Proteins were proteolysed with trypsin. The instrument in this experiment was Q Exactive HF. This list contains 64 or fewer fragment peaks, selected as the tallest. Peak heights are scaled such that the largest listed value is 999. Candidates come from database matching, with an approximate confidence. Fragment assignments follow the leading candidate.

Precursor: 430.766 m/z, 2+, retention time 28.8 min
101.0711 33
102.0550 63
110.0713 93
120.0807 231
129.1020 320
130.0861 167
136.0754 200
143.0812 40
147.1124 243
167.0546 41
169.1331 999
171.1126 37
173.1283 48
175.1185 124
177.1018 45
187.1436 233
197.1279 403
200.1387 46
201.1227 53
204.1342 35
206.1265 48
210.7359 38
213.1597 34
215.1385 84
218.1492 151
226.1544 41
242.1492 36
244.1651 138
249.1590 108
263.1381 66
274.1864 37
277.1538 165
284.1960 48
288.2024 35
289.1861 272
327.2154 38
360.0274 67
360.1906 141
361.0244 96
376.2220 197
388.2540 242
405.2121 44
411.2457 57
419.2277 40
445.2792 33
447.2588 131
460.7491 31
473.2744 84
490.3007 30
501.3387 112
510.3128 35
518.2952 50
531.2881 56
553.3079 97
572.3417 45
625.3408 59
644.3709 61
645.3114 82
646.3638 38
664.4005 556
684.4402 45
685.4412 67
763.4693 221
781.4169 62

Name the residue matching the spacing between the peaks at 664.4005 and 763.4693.
The peaks are 99.0688 apart, matching valine (V) with residue mass 99.0684.

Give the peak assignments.
147.1124 → y1 +K
218.1492 → y2 +A
289.1861 → y3 +A
388.2540 → y4 +V
501.3387 → y5 +I
664.4005 → y6 +Y
763.4693 → y7 +V
197.1279 → b2 +PV
360.1906 → b3 +Y
473.2744 → b4 +I
572.3417 → b5 +V
129.1020 → y1-H2O
130.0861 → y1-NH3
200.1387 → y2-H2O
201.1227 → y2-NH3
169.1331 → a2
445.2792 → a4
143.0812 → int(AA)
171.1126 → int(VA)
213.1597 → int(IV)
242.1492 → int(VAA)
249.1590 → int(YI-CO)
263.1381 → int(VY)
277.1538 → int(YI)
284.1960 → int(IVA)
376.2220 → int(VYI)
447.2588 → int(YIVA)
136.0754 → imm. Y

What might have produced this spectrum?
PVYIVAAK (0.99)

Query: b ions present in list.
b2, b3, b4 and b5.

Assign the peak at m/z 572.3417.
m/z 572.3417: b5, the first 5 residues (PVYIV), charge 1+.

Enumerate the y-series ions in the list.
y1, y2, y3, y4, y5, y6 and y7.